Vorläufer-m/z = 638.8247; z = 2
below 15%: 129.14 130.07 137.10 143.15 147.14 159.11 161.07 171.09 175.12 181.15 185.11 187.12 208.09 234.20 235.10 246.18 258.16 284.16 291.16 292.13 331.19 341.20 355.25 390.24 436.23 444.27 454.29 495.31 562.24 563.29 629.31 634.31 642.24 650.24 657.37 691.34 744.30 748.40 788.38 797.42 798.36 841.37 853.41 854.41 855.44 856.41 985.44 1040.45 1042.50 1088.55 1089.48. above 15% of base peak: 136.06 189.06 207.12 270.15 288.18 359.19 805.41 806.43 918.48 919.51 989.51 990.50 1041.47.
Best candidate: TSVALGNASDDVK [99%]
Elemental formula: C52H89N15O22
Theoretical neutral mass: 1275.6307 Da
Bond coverage: 9 of 12
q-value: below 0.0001
Protein match: Phosphoglycolate phosphatase (Nmar_0685, A9A492)
Residues: 190-202
Species: Nitrosopumilus maritimus
Ions assigned: 805.41 = y8, 989.51 = y10, 918.48 = y9, 270.15 = b3-H2O, 806.43 = y8+i, 990.50 = y10+i, 919.51 = y9+i, 288.18 = b3, 359.19 = b4, 189.06 = b2, 171.09 = b2-H2O, 748.40 = y7, 246.18 = y2, 563.29 = y5, 129.14 = y1-H2O, 147.14 = y1, 341.20 = b4-H2O, 1088.55 = y11, 634.31 = y6, 1089.48 = y11+i, 495.31 = y10²⁺, 331.19 = a4, 161.07 = a2, 454.29 = b5-H2O, 444.27 = a5, 788.38 = y8-NH3

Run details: Origin (species): Nitrosopumilus maritimus SCM1. The sample: strain: SCM1; material: whole cells; medium: trace metal clean medium with 1 mM ammonia. Peptides were produced with trypsin as the protease. These spectra were measured on Orbitrap Fusion. Expect fragment mass errors of up to 0.5 m/z.